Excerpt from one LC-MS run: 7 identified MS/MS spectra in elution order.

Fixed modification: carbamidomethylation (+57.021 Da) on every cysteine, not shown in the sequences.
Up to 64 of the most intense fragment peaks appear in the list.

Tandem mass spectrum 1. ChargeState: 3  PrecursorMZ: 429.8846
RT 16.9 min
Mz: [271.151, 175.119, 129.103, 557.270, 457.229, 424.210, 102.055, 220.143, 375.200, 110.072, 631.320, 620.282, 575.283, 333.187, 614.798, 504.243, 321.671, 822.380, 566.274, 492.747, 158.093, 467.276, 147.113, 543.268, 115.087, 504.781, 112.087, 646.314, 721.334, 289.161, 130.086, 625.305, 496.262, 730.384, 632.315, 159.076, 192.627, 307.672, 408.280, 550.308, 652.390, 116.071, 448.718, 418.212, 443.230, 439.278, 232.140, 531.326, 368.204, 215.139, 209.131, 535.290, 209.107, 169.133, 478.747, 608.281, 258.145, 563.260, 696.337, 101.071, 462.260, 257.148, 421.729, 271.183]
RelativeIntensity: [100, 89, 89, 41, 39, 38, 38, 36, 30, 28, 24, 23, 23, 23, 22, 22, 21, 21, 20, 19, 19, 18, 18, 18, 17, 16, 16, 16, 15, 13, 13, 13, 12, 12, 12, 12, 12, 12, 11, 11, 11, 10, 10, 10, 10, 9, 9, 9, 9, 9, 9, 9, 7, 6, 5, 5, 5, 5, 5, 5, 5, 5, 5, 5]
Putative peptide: RAREEAAEAER (confidence 0.99)
Error: -0.6 ppm | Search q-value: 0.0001 | Precursor neutral mass: 1286.632 Da | Residues whose order the peaks leave open: A2-R3
Peak assignments: 175.119: y1, 375.200: y3, 504.243: y4, 575.283: y5, 646.314: y6, 566.274: y10++, 192.627: b3++, 257.148: b4++, 321.671: b5++, 457.229: b8++, 492.747: b9++, 557.270: b10++, 158.093: y1-NH3, 496.262: b4-NH3, 625.305: b5-NH3, 448.718: b8-NH3++, 424.210: precursor-NH3+++, 102.055: imm. E, 112.087: imm. R-NH3

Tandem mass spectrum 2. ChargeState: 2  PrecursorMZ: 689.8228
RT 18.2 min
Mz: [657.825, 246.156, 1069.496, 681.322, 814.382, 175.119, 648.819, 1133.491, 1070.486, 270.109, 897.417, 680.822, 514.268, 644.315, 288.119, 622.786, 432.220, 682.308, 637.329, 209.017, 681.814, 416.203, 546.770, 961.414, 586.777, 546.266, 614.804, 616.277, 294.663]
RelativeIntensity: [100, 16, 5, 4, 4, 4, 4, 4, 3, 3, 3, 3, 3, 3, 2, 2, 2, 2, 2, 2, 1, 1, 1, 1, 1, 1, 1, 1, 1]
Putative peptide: ASELM[Oxidation]GGERGEAR (confidence 0.90)
Error: +0.3 ppm | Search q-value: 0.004 | Precursor neutral mass: 1377.631 Da | Residues whose order the peaks leave open: A1-E3, L4-M5, G6-R9, G10-E11
Peak assignments: 175.119: y1, 246.156: y2, 432.220: y4, 416.203: y8++, 546.266: y10++, 288.119: b3, 1133.491: b11, 814.382: y8-NH3, 961.414: y9-NH3, 514.268: y10-CH4SO++, 270.109: b3-H2O, 1069.496: b11-CH4SO, 657.825: precursor-CH4SO++, 680.822: precursor-H2O++, 546.770: y10++ isotope, 681.322: precursor-H2O++ isotope

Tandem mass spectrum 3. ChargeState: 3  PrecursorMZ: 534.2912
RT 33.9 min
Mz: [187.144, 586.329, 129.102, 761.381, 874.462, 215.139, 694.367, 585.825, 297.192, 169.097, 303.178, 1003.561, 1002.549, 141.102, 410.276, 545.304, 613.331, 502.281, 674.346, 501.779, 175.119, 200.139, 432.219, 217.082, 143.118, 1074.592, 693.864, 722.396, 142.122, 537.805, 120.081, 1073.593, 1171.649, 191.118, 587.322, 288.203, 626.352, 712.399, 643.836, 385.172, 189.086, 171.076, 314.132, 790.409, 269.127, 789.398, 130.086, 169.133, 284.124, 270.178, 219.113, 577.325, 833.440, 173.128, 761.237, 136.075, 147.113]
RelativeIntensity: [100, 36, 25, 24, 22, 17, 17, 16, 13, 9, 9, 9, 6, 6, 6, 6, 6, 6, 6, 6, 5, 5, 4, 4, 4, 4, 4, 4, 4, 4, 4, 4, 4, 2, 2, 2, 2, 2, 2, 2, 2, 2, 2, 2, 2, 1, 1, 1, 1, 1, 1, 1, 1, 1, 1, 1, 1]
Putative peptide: TITDPAKISEIEQR (confidence 0.99)
Error: +3.1 ppm | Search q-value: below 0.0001 | Precursor neutral mass: 1599.852 Da | Residues whose order the peaks leave open: T1-I2, T3-D4
Peak assignments: 175.119: y1, 303.178: y2, 432.219: y3, 545.304: y4, 674.346: y5, 761.381: y6, 874.462: y7, 1002.549: y8, 501.779: y8++, 1073.593: y9, 585.825: y10++, 693.864: y12++, 215.139: b2, 187.144: a2, 141.102: int(PA-CO), 169.097: int(PA), 189.086: int(TD-CO), 200.139: int(AK), 217.082: int(TD), 284.124: int(DPA), 297.192: int(PAK), 314.132: int(TDP), 385.172: int(TDPA), 410.276: int(PAKI), 626.352: int(PAKISE), 502.281: y8++ isotope, 1074.592: y9 isotope

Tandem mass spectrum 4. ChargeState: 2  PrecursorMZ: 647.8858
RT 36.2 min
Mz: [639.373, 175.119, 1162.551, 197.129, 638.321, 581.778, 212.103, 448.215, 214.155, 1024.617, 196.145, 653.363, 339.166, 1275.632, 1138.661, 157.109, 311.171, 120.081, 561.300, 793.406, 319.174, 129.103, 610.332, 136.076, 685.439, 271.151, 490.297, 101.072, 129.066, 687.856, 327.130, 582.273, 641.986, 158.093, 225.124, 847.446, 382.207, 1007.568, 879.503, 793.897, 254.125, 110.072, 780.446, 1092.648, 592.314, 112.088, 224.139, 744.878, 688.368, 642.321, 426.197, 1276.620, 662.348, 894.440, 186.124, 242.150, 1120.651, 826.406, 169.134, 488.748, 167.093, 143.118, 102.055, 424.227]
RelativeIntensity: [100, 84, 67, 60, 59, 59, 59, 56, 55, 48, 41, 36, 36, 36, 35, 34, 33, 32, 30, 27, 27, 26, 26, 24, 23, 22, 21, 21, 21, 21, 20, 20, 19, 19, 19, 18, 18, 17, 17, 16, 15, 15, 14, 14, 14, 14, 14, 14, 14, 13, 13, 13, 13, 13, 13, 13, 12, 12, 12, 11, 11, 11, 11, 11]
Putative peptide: RNPLEIGVQLR (confidence 0.99)
Error: +4.1 ppm | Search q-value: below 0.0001 | Precursor neutral mass: 1293.757 Da | Residues whose order the peaks leave open: P3-E5, I6-G7
Peak assignments: 175.119: y1, 685.439: y6, 1024.617: y9, 1138.661: y10, 271.151: b2, 610.332: b5, 780.446: b7, 879.503: b8, 1007.568: b9, 1120.651: b10, 157.109: y1-H2O, 158.093: y1-NH3, 254.125: b2-NH3, 382.207: b7-NH3++, 1092.648: a10, 639.373: precursor-NH3++, 101.072: imm. Q, 102.055: imm. E, 112.088: imm. R-NH3

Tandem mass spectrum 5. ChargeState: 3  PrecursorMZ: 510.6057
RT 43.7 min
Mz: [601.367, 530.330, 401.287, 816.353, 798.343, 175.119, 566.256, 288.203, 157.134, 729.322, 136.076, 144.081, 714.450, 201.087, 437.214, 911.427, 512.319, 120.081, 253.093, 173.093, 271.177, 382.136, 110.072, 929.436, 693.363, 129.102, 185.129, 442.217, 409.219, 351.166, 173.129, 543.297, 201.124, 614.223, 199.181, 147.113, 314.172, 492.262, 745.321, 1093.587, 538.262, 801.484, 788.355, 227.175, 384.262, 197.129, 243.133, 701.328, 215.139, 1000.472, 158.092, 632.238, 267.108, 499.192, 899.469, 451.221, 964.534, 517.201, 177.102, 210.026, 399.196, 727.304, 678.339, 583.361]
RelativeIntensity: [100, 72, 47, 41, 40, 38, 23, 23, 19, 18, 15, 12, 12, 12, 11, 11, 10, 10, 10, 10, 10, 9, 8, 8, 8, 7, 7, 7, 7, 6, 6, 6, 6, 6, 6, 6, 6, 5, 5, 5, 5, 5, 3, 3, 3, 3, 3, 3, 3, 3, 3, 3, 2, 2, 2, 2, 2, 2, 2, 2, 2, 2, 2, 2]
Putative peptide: AIDHEYSLAELLR (confidence 0.99)
Error: +4.4 ppm | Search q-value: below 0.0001 | Precursor neutral mass: 1528.795 Da | Residues whose order the peaks leave open: A1-I2, D3-H4
Peak assignments: 175.119: y1, 288.203: y2, 401.287: y3, 530.330: y4, 601.367: y5, 714.450: y6, 801.484: y7, 1093.587: y9, 185.129: b2, 437.214: b4, 566.256: b5, 729.322: b6, 816.353: b7, 929.436: b8, 1000.472: b9, 678.339: b12++, 158.092: y1-NH3, 271.177: y2-NH3, 384.262: y3-NH3, 512.319: y4-H2O, 583.361: y5-H2O, 798.343: b7-H2O, 911.427: b8-H2O, 157.134: a2, 409.219: a4, 538.262: a5, 701.328: a6, 788.355: a7, 173.093: int(AE-CO), 173.129: int(SL-CO), 199.181: int(LL-CO), 201.087: int(AE), 201.124: int(SL), 215.139: int(EL-CO), 227.175: int(LL), 243.133: int(EL), 253.093: int(DH), 267.108: int(HE), 314.172: int(LAE), 382.136: int(DHE), 517.201: int(HEYS), 110.072: imm. H, 136.076: imm. Y

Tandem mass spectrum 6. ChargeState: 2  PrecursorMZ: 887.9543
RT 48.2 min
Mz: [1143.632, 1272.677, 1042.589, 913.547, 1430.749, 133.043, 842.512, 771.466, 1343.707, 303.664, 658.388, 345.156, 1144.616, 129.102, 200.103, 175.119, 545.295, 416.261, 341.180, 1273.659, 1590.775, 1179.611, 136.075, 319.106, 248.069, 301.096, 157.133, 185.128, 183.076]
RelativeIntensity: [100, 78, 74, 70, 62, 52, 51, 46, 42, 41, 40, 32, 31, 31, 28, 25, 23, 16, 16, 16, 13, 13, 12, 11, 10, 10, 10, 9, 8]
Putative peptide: LACSAETEAALLEAVAR (confidence 0.99)
Error: +0.5 ppm | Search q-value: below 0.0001 | Precursor neutral mass: 1773.894 Da | Residues whose order the peaks leave open: L1-A2, A14-A16
Peak assignments: 175.119: y1, 416.261: y4, 545.295: y5, 658.388: y6, 771.466: y7, 842.512: y8, 913.547: y9, 1042.589: y10, 1143.632: y11, 1272.677: y12, 1343.707: y13, 1430.749: y14, 1590.775: y15, 185.128: b2, 345.156: b3, 157.133: a2, 248.069: int(CS), 301.096: int(ACS-H2O), 319.106: int(ACS), 133.043: imm. C(cam)

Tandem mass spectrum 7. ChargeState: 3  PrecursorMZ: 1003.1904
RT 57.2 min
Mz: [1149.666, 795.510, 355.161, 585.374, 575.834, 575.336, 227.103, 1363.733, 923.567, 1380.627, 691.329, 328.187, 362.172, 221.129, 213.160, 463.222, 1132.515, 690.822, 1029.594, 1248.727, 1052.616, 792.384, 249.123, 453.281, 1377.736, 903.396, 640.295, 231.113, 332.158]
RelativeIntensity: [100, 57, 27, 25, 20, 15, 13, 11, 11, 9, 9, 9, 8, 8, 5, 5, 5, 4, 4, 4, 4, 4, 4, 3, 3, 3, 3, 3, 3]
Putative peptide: VLDFTDTEQTFTFVDVPEQPLPSLLR (confidence 0.90)
Error: +8.9 ppm | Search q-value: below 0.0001 | Precursor neutral mass: 3006.549 Da | Residues whose order the peaks leave open: V1-L2, F4-D6, E8-D15, P20-L21, P22-R26
Peak assignments: 585.374: y5, 795.510: y7, 923.567: y8, 1052.616: y9, 1149.666: y10, 575.336: y10++, 1248.727: y11, 213.160: b2, 328.187: b3, 691.329: b6, 792.384: b7, 453.281: y8-H2O++, 1132.515: b10-H2O, 1380.627: b12-H2O, 221.129: int(FT-CO), 227.103: int(PE), 231.113: int(FT-H2O), 249.123: int(FT), 355.161: int(PEQ), 362.172: int(FVD), 463.222: int(TFVD), 575.834: y10++ isotope

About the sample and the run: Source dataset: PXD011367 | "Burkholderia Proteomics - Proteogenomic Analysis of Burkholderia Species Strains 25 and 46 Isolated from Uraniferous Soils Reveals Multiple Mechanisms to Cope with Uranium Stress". The sample analysed here came from Burkholderia sp. H5.7(2011). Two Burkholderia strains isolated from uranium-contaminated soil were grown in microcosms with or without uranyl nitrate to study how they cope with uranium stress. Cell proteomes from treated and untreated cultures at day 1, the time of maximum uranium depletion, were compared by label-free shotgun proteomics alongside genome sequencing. Recorded for this sample: strain: SRS-46; genome: SAMN08567954; material: cells; treatment: untreated (no uranium); dose: 0 µM uranium; time: 1 day; medium: 4 M medium with 0.04% yeast extract. Proteins were digested with trypsin. What were the spectra measured on? Q Exactive.